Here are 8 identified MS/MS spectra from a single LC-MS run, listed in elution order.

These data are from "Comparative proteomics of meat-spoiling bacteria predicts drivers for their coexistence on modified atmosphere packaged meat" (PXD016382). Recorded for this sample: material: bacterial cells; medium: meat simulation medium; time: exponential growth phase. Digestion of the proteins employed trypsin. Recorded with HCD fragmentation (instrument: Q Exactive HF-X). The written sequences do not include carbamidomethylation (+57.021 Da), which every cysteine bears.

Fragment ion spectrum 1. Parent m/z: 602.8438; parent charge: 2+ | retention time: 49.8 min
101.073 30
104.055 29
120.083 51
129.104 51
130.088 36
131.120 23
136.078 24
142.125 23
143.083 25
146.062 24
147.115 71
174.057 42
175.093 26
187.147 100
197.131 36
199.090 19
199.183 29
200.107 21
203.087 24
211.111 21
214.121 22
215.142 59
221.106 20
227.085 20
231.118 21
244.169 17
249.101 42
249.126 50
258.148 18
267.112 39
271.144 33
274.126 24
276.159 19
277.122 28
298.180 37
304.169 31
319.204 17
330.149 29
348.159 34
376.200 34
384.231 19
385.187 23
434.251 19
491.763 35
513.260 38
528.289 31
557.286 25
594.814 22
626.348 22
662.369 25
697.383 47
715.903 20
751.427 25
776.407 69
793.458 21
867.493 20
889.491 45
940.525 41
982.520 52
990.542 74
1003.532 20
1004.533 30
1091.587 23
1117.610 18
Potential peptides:
1. LTTLNCLIEK [99%]
Share of listed intensity explained: 32% | Order not shown by the fragments: C6-I8
Ions assigned:
101.073 30 n/a
104.055 29 n/a
120.083 51 n/a
129.104 51 y1-18
130.088 36 y1-17
131.120 23 n/a
136.078 24 n/a
142.125 23 n/a
143.083 25 n/a
146.062 24 n/a
147.115 71 y1
174.057 42 n/a
175.093 26 n/a
187.147 100 a2
197.131 36 b2-18
199.090 19 n/a
199.183 29 n/a
200.107 21 n/a
203.087 24 n/a
211.111 21 n/a
214.121 22 n/a
215.142 59 b2
221.106 20 n/a
227.085 20 n/a
231.118 21 n/a
244.169 17 n/a
249.101 42 n/a
249.126 50 n/a
258.148 18 y2-18
267.112 39 n/a
271.144 33 n/a
274.126 24 n/a
276.159 19 y2
277.122 28 n/a
298.180 37 b3-18
304.169 31 n/a
319.204 17 n/a
330.149 29 n/a
348.159 34 n/a
376.200 34 n/a
384.231 19 n/a
385.187 23 n/a
434.251 19 n/a
491.763 35 n/a
513.260 38 n/a
528.289 31 n/a
557.286 25 n/a
594.814 22 n/a
626.348 22 n/a
662.369 25 y5
697.383 47 n/a
715.903 20 n/a
751.427 25 n/a
776.407 69 y6
793.458 21 n/a
867.493 20 n/a
889.491 45 y7
940.525 41 n/a
982.520 52 n/a
990.542 74 y8
1003.532 20 n/a
1004.533 30 n/a
1091.587 23 y9
1117.610 18 n/a

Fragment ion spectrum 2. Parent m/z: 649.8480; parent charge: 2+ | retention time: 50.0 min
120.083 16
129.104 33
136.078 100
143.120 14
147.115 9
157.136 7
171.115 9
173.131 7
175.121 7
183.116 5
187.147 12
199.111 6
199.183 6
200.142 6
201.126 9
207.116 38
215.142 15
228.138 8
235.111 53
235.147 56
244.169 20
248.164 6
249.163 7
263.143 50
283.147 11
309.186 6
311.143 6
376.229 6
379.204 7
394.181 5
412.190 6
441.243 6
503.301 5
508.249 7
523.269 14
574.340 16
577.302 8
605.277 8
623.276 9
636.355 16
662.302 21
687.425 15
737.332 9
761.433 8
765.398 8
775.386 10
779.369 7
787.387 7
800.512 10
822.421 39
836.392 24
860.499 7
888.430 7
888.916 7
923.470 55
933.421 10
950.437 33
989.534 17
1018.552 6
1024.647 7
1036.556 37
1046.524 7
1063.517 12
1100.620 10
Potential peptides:
1. VYLTGEISNFR [99%]
Share of listed intensity explained: 45% | Order not shown by the fragments: V1-Y2, S8-F10
Ions assigned:
120.083 16 imm(F)
129.104 33 n/a
136.078 100 imm(Y)
143.120 14 n/a
147.115 9 n/a
157.136 7 n/a
171.115 9 n/a
173.131 7 internal IS-28
175.121 7 y1
183.116 5 internal IS-18
187.147 12 internal LT-28
199.111 6 n/a
199.183 6 n/a
200.142 6 n/a
201.126 9 internal IS
207.116 38 n/a
215.142 15 internal LT
228.138 8 n/a
235.111 53 n/a
235.147 56 a2
244.169 20 n/a
248.164 6 n/a
249.163 7 n/a
263.143 50 b2
283.147 11 n/a
309.186 6 n/a
311.143 6 n/a
376.229 6 b3
379.204 7 n/a
394.181 5 n/a
412.190 6 n/a
441.243 6 n/a
503.301 5 n/a
508.249 7 n/a
523.269 14 y4
574.340 16 n/a
577.302 8 n/a
605.277 8 n/a
623.276 9 n/a
636.355 16 y5
662.302 21 n/a
687.425 15 n/a
737.332 9 n/a
761.433 8 n/a
765.398 8 y6
775.386 10 n/a
779.369 7 n/a
787.387 7 n/a
800.512 10 n/a
822.421 39 y7
836.392 24 n/a
860.499 7 n/a
888.430 7 n/a
888.916 7 n/a
923.470 55 y8
933.421 10 n/a
950.437 33 n/a
989.534 17 n/a
1018.552 6 y9-18
1024.647 7 n/a
1036.556 37 y9
1046.524 7 n/a
1063.517 12 n/a
1100.620 10 n/a

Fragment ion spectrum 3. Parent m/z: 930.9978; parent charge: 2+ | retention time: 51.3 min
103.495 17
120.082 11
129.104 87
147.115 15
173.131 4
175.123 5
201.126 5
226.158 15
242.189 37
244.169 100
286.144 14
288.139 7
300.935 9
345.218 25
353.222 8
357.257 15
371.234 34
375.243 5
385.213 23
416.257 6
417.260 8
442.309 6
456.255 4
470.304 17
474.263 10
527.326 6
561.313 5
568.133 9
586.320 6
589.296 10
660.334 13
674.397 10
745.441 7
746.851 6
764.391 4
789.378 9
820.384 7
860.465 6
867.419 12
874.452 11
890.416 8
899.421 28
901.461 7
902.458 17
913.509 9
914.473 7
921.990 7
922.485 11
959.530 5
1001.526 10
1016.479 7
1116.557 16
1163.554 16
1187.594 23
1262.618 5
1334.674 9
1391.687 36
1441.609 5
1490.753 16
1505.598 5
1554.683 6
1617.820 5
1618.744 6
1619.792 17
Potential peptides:
1. LKEVGFADVLEADETPK [99%]
Share of listed intensity explained: 71% | Order not shown by the fragments: none
Ions assigned:
103.495 17 n/a
120.082 11 imm(F)
129.104 87 y1-18
147.115 15 y1
173.131 4 n/a
175.123 5 n/a
201.126 5 n/a
226.158 15 y2-18
242.189 37 b2
244.169 100 y2
286.144 14 internal EVG
288.139 7 n/a
300.935 9 n/a
345.218 25 y3
353.222 8 b3-18
357.257 15 n/a
371.234 34 b3
375.243 5 n/a
385.213 23 n/a
416.257 6 n/a
417.260 8 n/a
442.309 6 a4
456.255 4 y4-18
470.304 17 b4
474.263 10 y4
527.326 6 b5
561.313 5 n/a
568.133 9 n/a
586.320 6 n/a
589.296 10 y5
660.334 13 y6
674.397 10 b6
745.441 7 b7
746.851 6 n/a
764.391 4 n/a
789.378 9 y7
820.384 7 n/a
860.465 6 b8
867.419 12 n/a
874.452 11 y16^2+
890.416 8 n/a
899.421 28 n/a
901.461 7 n/a
902.458 17 y8
913.509 9 n/a
914.473 7 n/a
921.990 7 parent-18^2+
922.485 11 parent-17^2+
959.530 5 b9
1001.526 10 y9
1016.479 7 n/a
1116.557 16 y10
1163.554 16 n/a
1187.594 23 y11
1262.618 5 n/a
1334.674 9 y12
1391.687 36 y13
1441.609 5 n/a
1490.753 16 y14
1505.598 5 n/a
1554.683 6 n/a
1617.820 5 b15
1618.744 6 n/a
1619.792 17 y15
Probably mixed in: GTFM(+15.99)M(+15.99)VFDHYEDLPK (2+, m/z 931.42): y3 357.257, y6 764.391, y8 1016.479, y9 1163.554, y10 1262.618, b12 1505.598

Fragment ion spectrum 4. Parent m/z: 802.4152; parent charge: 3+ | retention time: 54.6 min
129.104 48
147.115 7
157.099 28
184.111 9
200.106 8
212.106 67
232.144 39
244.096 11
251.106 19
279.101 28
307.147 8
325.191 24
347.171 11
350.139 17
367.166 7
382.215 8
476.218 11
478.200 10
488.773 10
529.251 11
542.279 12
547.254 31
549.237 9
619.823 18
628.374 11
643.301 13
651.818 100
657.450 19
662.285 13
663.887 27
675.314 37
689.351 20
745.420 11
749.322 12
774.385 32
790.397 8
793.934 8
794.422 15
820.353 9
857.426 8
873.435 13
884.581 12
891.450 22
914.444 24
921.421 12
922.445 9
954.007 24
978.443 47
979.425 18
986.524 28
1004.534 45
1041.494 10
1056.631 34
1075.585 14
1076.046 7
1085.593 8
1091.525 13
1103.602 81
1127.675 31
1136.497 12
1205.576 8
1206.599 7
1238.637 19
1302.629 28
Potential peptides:
1. IGAYHFTTLVPNLGM(+15.99)VQAEDGR [99%]
Share of listed intensity explained: 59% | Order not shown by the fragments: I1-H5, G21-R22
Ions assigned:
129.104 48 n/a
147.115 7 n/a
157.099 28 n/a
184.111 9 internal PN-28
200.106 8 internal QA
212.106 67 internal PN
232.144 39 y2
244.096 11 n/a
251.106 19 n/a
279.101 28 n/a
307.147 8 n/a
325.191 24 internal PNL
347.171 11 y3
350.139 17 n/a
367.166 7 n/a
382.215 8 internal PNLG
476.218 11 y4
478.200 10 n/a
488.773 10 n/a
529.251 11 internal PNLGM(+15.99)
542.279 12 b5
547.254 31 y5
549.237 9 n/a
619.823 18 n/a
628.374 11 n/a
643.301 13 y12-17^2+
651.818 100 y12^2+
657.450 19 n/a
662.285 13 n/a
663.887 27 n/a
675.314 37 y6
689.351 20 b6
745.420 11 n/a
749.322 12 n/a
774.385 32 y7
790.397 8 b7
793.934 8 n/a
794.422 15 n/a
820.353 9 n/a
857.426 8 y8-64
873.435 13 b8-18
884.581 12 n/a
891.450 22 b8
914.444 24 y9-64
921.421 12 y8
922.445 9 n/a
954.007 24 n/a
978.443 47 y9
979.425 18 n/a
986.524 28 b9-18
1004.534 45 b9
1041.494 10 n/a
1056.631 34 n/a
1075.585 14 n/a
1076.046 7 n/a
1085.593 8 b10-18
1091.525 13 y10
1103.602 81 b10
1127.675 31 n/a
1136.497 12 n/a
1205.576 8 y11
1206.599 7 n/a
1238.637 19 n/a
1302.629 28 y12

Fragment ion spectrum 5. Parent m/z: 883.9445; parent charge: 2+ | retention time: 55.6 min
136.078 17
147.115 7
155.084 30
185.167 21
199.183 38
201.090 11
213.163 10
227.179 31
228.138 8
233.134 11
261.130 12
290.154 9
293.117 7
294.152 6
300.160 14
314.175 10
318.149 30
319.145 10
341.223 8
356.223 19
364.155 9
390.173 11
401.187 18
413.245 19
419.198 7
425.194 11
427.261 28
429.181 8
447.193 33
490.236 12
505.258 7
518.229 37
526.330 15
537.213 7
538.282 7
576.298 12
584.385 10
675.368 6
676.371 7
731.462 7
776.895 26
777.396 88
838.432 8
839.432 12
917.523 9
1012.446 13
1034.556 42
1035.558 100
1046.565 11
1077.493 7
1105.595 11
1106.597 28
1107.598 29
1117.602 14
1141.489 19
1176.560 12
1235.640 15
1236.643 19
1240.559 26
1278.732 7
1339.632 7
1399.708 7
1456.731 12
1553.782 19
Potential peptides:
1. M(+15.99)LEM(+15.99)LAEADFPIAGVK [90%]
Share of listed intensity explained: 8% | Order not shown by the fragments: M1-L2, A8-F10, P11-V15
Ions assigned:
136.078 17 n/a
147.115 7 y1
155.084 30 n/a
185.167 21 n/a
199.183 38 n/a
201.090 11 n/a
213.163 10 n/a
227.179 31 n/a
228.138 8 n/a
233.134 11 a2
261.130 12 b2
290.154 9 n/a
293.117 7 n/a
294.152 6 n/a
300.160 14 n/a
314.175 10 n/a
318.149 30 n/a
319.145 10 n/a
341.223 8 n/a
356.223 19 n/a
364.155 9 n/a
390.173 11 b3
401.187 18 n/a
413.245 19 n/a
419.198 7 n/a
425.194 11 n/a
427.261 28 n/a
429.181 8 n/a
447.193 33 n/a
490.236 12 n/a
505.258 7 n/a
518.229 37 n/a
526.330 15 n/a
537.213 7 b4
538.282 7 n/a
576.298 12 n/a
584.385 10 y6
675.368 6 n/a
676.371 7 n/a
731.462 7 n/a
776.895 26 n/a
777.396 88 n/a
838.432 8 n/a
839.432 12 n/a
917.523 9 y9
1012.446 13 n/a
1034.556 42 n/a
1035.558 100 n/a
1046.565 11 y10
1077.493 7 n/a
1105.595 11 n/a
1106.597 28 n/a
1107.598 29 n/a
1117.602 14 y11
1141.489 19 n/a
1176.560 12 n/a
1235.640 15 n/a
1236.643 19 n/a
1240.559 26 n/a
1278.732 7 n/a
1339.632 7 n/a
1399.708 7 n/a
1456.731 12 n/a
1553.782 19 n/a
Probably mixed in: LIEAVVETDEELMM(+15.99)K (2+, m/z 883.44): b2 227.179, y2 294.152, b3 356.223, y3 425.194, b4 427.261, b5 526.330, y4 538.282, y8 1012.446, y9 1141.489, y10 1240.559, y11 1339.632

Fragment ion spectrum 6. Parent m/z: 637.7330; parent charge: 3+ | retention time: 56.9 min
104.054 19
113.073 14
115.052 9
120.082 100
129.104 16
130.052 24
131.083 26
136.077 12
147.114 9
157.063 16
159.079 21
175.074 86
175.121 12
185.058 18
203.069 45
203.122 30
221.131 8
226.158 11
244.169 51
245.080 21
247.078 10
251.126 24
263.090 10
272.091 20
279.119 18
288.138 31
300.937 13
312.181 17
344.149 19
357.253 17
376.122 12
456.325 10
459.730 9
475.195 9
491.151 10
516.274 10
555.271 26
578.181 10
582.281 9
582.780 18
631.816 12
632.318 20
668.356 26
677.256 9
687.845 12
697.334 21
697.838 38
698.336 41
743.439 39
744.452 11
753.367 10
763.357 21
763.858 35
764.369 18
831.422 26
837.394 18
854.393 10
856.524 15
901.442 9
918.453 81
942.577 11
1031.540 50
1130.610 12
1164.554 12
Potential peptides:
1. VKIVSSVTQLIGETPIVK [90%]
Share of listed intensity explained: 7% | Order not shown by the fragments: V1-Q9, G12-T14, P15-V17
Ions assigned:
104.054 19 n/a
113.073 14 n/a
115.052 9 n/a
120.082 100 n/a
129.104 16 y1-18
130.052 24 n/a
131.083 26 n/a
136.077 12 n/a
147.114 9 y1
157.063 16 n/a
159.079 21 n/a
175.074 86 n/a
175.121 12 n/a
185.058 18 n/a
203.069 45 n/a
203.122 30 n/a
221.131 8 n/a
226.158 11 n/a
244.169 51 n/a
245.080 21 n/a
247.078 10 n/a
251.126 24 n/a
263.090 10 n/a
272.091 20 n/a
279.119 18 n/a
288.138 31 n/a
300.937 13 n/a
312.181 17 n/a
344.149 19 n/a
357.253 17 n/a
376.122 12 n/a
456.325 10 y4
459.730 9 n/a
475.195 9 n/a
491.151 10 n/a
516.274 10 n/a
555.271 26 n/a
578.181 10 n/a
582.281 9 n/a
582.780 18 n/a
631.816 12 n/a
632.318 20 n/a
668.356 26 n/a
677.256 9 n/a
687.845 12 n/a
697.334 21 n/a
697.838 38 n/a
698.336 41 n/a
743.439 39 y7
744.452 11 n/a
753.367 10 n/a
763.357 21 n/a
763.858 35 n/a
764.369 18 n/a
831.422 26 n/a
837.394 18 n/a
854.393 10 n/a
856.524 15 y8
901.442 9 n/a
918.453 81 n/a
942.577 11 b9
1031.540 50 n/a
1130.610 12 n/a
1164.554 12 n/a

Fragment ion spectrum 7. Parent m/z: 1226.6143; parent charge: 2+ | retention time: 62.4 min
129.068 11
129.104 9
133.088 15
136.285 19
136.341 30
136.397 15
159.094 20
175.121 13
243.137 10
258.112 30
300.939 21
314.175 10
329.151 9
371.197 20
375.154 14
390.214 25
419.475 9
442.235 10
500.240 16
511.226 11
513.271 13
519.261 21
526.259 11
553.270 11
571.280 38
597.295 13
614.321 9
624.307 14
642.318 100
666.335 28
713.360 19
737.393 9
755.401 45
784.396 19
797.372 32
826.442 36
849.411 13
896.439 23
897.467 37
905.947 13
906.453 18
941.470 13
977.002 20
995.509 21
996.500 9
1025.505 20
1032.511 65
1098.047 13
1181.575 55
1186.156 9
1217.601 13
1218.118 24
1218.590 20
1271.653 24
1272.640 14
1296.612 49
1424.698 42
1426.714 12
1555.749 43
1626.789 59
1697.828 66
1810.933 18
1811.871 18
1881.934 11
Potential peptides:
1. GAELEAAIAAMKDGEVVMFENTR [99%]
Share of listed intensity explained: 76% | Order not shown by the fragments: G1-A2, G14-E15, N21-T22
Ions assigned:
129.068 11 b2
129.104 9 n/a
133.088 15 n/a
136.285 19 n/a
136.341 30 n/a
136.397 15 n/a
159.094 20 n/a
175.121 13 y1
243.137 10 internal EL
258.112 30 b3
300.939 21 n/a
314.175 10 internal AEL
329.151 9 n/a
371.197 20 b4
375.154 14 n/a
390.214 25 y3
419.475 9 n/a
442.235 10 n/a
500.240 16 b5
511.226 11 n/a
513.271 13 n/a
519.261 21 y4
526.259 11 n/a
553.270 11 b6-18
571.280 38 b6
597.295 13 n/a
614.321 9 a7
624.307 14 b7-18
642.318 100 b7
666.335 28 y5
713.360 19 n/a
737.393 9 b8-18
755.401 45 b8
784.396 19 n/a
797.372 32 y6
826.442 36 b9
849.411 13 y15^2+
896.439 23 y7
897.467 37 b10
905.947 13 y16^2+
906.453 18 y16^2+ 13C
941.470 13 y17^2+
977.002 20 y18^2+
995.509 21 y8
996.500 9 n/a
1025.505 20 n/a
1032.511 65 y19-18^2+
1098.047 13 y20^2+
1181.575 55 y10
1186.156 9 n/a
1217.601 13 parent-18^2+
1218.118 24 parent-17^2+
1218.590 20 n/a
1271.653 24 b13
1272.640 14 n/a
1296.612 49 y11
1424.698 42 y12
1426.714 12 n/a
1555.749 43 y13
1626.789 59 y14
1697.828 66 y15
1810.933 18 y16
1811.871 18 n/a
1881.934 11 y17

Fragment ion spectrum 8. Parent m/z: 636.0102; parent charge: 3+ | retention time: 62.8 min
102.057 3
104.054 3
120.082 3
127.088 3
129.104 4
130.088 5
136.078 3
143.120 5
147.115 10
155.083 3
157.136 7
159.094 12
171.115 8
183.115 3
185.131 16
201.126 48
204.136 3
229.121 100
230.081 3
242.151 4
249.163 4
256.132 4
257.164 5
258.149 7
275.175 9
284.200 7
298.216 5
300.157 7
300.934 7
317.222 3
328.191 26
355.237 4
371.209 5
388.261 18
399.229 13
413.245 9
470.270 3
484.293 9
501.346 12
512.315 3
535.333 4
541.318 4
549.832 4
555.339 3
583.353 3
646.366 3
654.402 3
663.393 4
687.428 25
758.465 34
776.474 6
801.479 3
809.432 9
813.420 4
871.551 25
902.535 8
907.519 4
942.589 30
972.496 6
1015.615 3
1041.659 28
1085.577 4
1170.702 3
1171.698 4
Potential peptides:
1. NDLDKNIWMLQAFIGK [90%]
Share of listed intensity explained: 11% | Order not shown by the fragments: N1-D2, L3-I7, A12-F13
Ions assigned:
102.057 3 n/a
104.054 3 imm(M)
120.082 3 imm(F)
127.088 3 n/a
129.104 4 y1-18
130.088 5 y1-17
136.078 3 n/a
143.120 5 n/a
147.115 10 y1
155.083 3 n/a
157.136 7 n/a
159.094 12 imm(W)
171.115 8 n/a
183.115 3 n/a
185.131 16 n/a
201.126 48 n/a
204.136 3 y2
229.121 100 n/a
230.081 3 b2
242.151 4 n/a
249.163 4 n/a
256.132 4 n/a
257.164 5 n/a
258.149 7 n/a
275.175 9 n/a
284.200 7 n/a
298.216 5 n/a
300.157 7 n/a
300.934 7 n/a
317.222 3 y3
328.191 26 n/a
355.237 4 n/a
371.209 5 n/a
388.261 18 n/a
399.229 13 n/a
413.245 9 n/a
470.270 3 n/a
484.293 9 n/a
501.346 12 n/a
512.315 3 n/a
535.333 4 y5
541.318 4 n/a
549.832 4 n/a
555.339 3 n/a
583.353 3 n/a
646.366 3 y6-17
654.402 3 n/a
663.393 4 y6
687.428 25 n/a
758.465 34 n/a
776.474 6 y7
801.479 3 n/a
809.432 9 n/a
813.420 4 b7
871.551 25 n/a
902.535 8 n/a
907.519 4 y8
942.589 30 n/a
972.496 6 n/a
1015.615 3 n/a
1041.659 28 n/a
1085.577 4 n/a
1170.702 3 n/a
1171.698 4 n/a
Probably mixed in: VEVALAWLLQK (2+, m/z 635.39): b2 229.121, y2 275.175, b3 328.191, y3 388.261, b4 399.229, y4 501.346, b5 512.315, b6 583.353, y5 687.428, y6 758.465, y7 871.551, y8 942.589, y9 1041.659, y10 1170.702